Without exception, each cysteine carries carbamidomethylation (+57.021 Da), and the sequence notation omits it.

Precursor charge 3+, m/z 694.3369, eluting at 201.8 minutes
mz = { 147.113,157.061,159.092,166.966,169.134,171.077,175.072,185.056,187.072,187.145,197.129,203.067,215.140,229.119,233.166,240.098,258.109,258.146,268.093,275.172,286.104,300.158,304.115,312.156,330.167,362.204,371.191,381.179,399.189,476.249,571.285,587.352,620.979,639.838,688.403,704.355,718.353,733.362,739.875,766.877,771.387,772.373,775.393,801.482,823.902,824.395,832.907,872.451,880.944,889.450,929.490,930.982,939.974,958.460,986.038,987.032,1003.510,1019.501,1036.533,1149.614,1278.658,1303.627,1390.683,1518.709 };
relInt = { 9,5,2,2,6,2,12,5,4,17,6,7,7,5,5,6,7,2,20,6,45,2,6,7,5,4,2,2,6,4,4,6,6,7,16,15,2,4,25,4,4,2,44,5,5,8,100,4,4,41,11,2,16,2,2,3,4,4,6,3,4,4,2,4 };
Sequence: DSTLDAAEEIFRAWNSQK
ID confidence: high, 99%
Modified residues: none
Chemical formula: C90H137N25O32
Stretches of unproven order: D1-S2, F11-R12, A13-W14
Peak assignments:
* 147.113 = y1
* 159.092 = imm(W)
* 175.072 = a2
* 185.056 = b2-H2O
* 187.072 = int. DA
* 187.145 = int. TL-CO
* 197.129 = int. TL-H2O
* 203.067 = b2
* 215.140 = int. TL
* 229.119 = int. LD
* 258.109 = int. DAA
* 258.146 = y2-NH3
* 275.172 = y2
* 286.104 = b3-H2O
* 300.158 = int. LDA
* 304.115 = b3
* 312.156 = int. TLD-H2O
* 330.167 = int. TLD
* 362.204 = y3
* 371.191 = int. LDAA
* 399.189 = b4-H2O
* 476.249 = y4
* 639.838 = y10++
* 704.355 = y11++
* 733.362 = y6
* 739.875 = y12++
* 766.877 = y13-NH3++
* 775.393 = y13++
* 823.902 = y14-H2O++
* 824.395 = y14-NH3++
* 832.907 = y14++
* 880.944 = y15-NH3++
* 939.974 = y16++
* 1019.501 = y8-NH3
* 1036.533 = y8
* 1149.614 = y9
* 1278.658 = y10
* 1390.683 = y11-NH3

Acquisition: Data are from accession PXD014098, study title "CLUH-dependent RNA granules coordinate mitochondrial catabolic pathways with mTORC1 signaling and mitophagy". Species sampled: Mus musculus. The study asks how the mRNA-binding protein CLUH organises mitochondrial metabolism in liver cells in response to nutrients. Label-free proteomics compared primary hepatocytes from liver-specific Cluh knockout mice and wild-type littermates, under basal glucose-rich medium and after 2 h of HBSS starvation. The sample: material: primary hepatocytes; genotype: liver-specific Cluh knockout. The digesting enzyme was trypsin. MS/MS on Q Exactive, fragmentation by HCD.